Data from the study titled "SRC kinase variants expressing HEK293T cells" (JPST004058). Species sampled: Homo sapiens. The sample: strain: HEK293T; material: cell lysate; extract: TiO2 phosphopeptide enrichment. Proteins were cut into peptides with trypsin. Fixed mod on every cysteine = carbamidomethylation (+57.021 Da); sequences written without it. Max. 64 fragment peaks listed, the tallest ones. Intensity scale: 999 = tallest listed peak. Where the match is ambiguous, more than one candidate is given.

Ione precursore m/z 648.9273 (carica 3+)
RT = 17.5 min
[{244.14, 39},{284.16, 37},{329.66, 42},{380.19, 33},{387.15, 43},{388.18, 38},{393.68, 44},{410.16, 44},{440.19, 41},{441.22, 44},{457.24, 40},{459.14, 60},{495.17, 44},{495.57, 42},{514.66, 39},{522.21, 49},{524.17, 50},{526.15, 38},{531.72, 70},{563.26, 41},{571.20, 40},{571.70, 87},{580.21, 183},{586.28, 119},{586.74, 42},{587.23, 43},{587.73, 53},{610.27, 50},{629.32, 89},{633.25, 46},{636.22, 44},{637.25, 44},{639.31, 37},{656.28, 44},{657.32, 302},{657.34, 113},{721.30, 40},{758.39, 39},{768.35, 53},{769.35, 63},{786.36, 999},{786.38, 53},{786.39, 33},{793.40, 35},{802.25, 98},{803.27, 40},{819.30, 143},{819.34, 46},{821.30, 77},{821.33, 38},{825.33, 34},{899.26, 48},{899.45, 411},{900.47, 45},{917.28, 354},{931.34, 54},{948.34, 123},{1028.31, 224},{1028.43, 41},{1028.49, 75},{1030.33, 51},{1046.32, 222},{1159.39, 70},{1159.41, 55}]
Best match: KGAAEEAELEDS[Phospho]DDEEK - 0.90
Elemental formula: C74H118N19O40P
Matched intensity: 70%
Bonds covered: 7 of 16
Protein: Tuftelin-interacting protein 11 (TFIP11, Q9UBB9)
Location: 87-103
Residues whose order the peaks leave open: K1-E5, S12-K17
Assigned peaks:
[{244.14, 39} n/a,{284.16, 37} n/a,{329.66, 42} n/a,{380.19, 33} n/a,{387.15, 43} n/a,{388.18, 38} n/a,{393.68, 44} b8++,{410.16, 44} y7-H3PO4++,{440.19, 41} n/a,{441.22, 44} b9-H2O++,{457.24, 40} b5+,{459.14, 60} y7++,{495.17, 44} n/a,{495.57, 42} n/a,{514.66, 39} y8-H2O++,{522.21, 49} n/a,{524.17, 50} n/a,{526.15, 38} n/a,{531.72, 70} n/a,{563.26, 41} b11-H2O++,{571.20, 40} y9-H2O++,{571.70, 87} y9-NH3++,{580.21, 183} y9++,{586.28, 119} b6+,{586.74, 42} n/a,{587.23, 43} n/a,{587.73, 53} n/a,{610.27, 50} n/a,{629.32, 89} a7+,{633.25, 46} n/a,{636.22, 44} y10-NH3++,{637.25, 44} n/a,{639.31, 37} b7-H2O+,{656.28, 44} n/a,{657.32, 302} b7+,{657.34, 113} n/a,{721.30, 40} n/a,{758.39, 39} n/a,{768.35, 53} b8-H2O+,{769.35, 63} n/a,{786.36, 999} b8+,{786.38, 53} n/a,{786.39, 33} n/a,{793.40, 35} n/a,{802.25, 98} y6+,{803.27, 40} n/a,{819.30, 143} y7-H3PO4+,{819.34, 46} n/a,{821.30, 77} n/a,{821.33, 38} n/a,{825.33, 34} n/a,{899.26, 48} y7-H2O+,{899.45, 411} b9+,{900.47, 45} n/a,{917.28, 354} y7+,{931.34, 54} n/a,{948.34, 123} y8-H3PO4+,{1028.31, 224} y8-H2O+,{1028.43, 41} n/a,{1028.49, 75} b10+,{1030.33, 51} n/a,{1046.32, 222} y8+,{1159.39, 70} n/a,{1159.41, 55} y9+]